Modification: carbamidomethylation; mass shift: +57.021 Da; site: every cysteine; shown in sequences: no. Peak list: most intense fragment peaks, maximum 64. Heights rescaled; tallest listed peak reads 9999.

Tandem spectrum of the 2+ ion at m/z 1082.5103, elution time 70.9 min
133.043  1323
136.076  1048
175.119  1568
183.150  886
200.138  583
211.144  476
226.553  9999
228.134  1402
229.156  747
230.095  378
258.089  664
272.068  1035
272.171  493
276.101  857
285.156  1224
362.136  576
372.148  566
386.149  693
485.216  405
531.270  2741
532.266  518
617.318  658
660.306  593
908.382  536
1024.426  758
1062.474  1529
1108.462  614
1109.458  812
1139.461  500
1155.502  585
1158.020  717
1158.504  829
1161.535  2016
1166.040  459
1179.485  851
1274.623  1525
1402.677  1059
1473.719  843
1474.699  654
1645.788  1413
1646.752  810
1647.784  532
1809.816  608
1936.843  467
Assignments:
m/z 175.119: y1
m/z 617.318: y5
m/z 1062.474: y9
m/z 1161.535: y10
m/z 1274.623: y11
m/z 1402.677: y13
m/z 1473.719: y14
m/z 228.134: b2
m/z 285.156: b3
m/z 200.138: a2
m/z 136.076: imm. Y
Top candidate: NLGAYGDAGAIVTNDDELAER
Confidence: near certain, 99%
Competing matches: none found
Formula: C90H142N26O36 | Theoretical neutral mass: 2163.0080 Da | Precursor error: -0.9 ppm | Share of listed intensity explained: 28% | Backbone bonds with an ion: 9 of 20 | Taxon: Fervidobacterium changbaicum | Measured neutral mass: 2163.006 Da | Order not shown by the fragments: N1-L2, A4-D7, G9-A10, T13-D16, E17-E20

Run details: The material is from Fervidobacterium changbaicum. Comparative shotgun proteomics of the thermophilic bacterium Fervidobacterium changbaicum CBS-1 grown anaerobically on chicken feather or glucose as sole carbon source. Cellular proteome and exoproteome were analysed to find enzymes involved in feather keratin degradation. Digest: trypsin. Spectra from Orbitrap Exploris 480.